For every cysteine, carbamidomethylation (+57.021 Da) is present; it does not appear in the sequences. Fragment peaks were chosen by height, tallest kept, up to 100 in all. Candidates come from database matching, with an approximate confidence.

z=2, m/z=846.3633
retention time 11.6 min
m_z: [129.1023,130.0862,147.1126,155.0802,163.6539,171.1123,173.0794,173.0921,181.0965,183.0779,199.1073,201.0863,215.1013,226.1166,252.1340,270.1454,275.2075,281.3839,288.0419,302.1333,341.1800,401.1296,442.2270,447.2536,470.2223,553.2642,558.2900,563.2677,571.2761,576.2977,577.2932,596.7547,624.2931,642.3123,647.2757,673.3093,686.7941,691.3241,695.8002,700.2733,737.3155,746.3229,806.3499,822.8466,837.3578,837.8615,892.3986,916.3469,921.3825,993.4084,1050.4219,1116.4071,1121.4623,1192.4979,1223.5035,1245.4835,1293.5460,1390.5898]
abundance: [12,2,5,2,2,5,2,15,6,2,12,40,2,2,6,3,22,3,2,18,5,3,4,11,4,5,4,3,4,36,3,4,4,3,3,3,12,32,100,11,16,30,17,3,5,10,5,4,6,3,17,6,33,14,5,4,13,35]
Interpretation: AETPTAAEDDN(+0.98)EGDKK - almost certain
Elemental formula: C67H106N18O33
Monoisotopic mass: 1690.7170 Da
Mass error: -2.9 ppm
Stretches of unproven order: A1-E2, G13-D14
Peak annotations: 695.8002 (y13++), 201.0863 (b2), 576.2977 (y5), 1390.5898 (y13), 1121.4623 (y10), 691.3241 (y6), 746.3229 (y14++), 275.2075 (y2), 302.1333 (b3), 1050.4219 (y9), 806.3499 (y7), 737.3155 (y14-H2O++), 173.0921 (a2), 1192.4979 (y11), 1293.5460 (y12), 686.7941 (y13-H2O++), 129.1023 (y1-H2O), 199.1073 (int(TP)), 447.2536 (y4), 837.8615 (p-NH3++), 181.0965 (int(TP-H2O)), 252.1340 (int(PTA-H2O)), 921.3825 (y8), 553.2642 (b6-H2O), 147.1126 (y1), 171.1123 (int(TP-CO)), 837.3578 (p-H2O++), 341.1800 (int(PTAA)), 571.2761 (b6), 1245.4835 (b12), 558.2900 (y5-H2O), 624.2931 (b7-H2O), 470.2223 (int(PTAAE)), 596.7547 (y11++), 642.3123 (b7), 673.3093 (y6-H2O), 647.2757 (y12++), 270.1454 (int(PTA)), 183.0779 (b2-H2O), 130.0862 (y1-NH3)

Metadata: Species sampled: Homo sapiens. Experimental condition: strain: K562; treatment: none (nuclear proteome); extract: nuclear extract, FASP digest; method: label-free, SAX fractionation; fraction: SAX pH 3. Proteolysis was carried out with trypsin. Method used for fragmentation: HCD.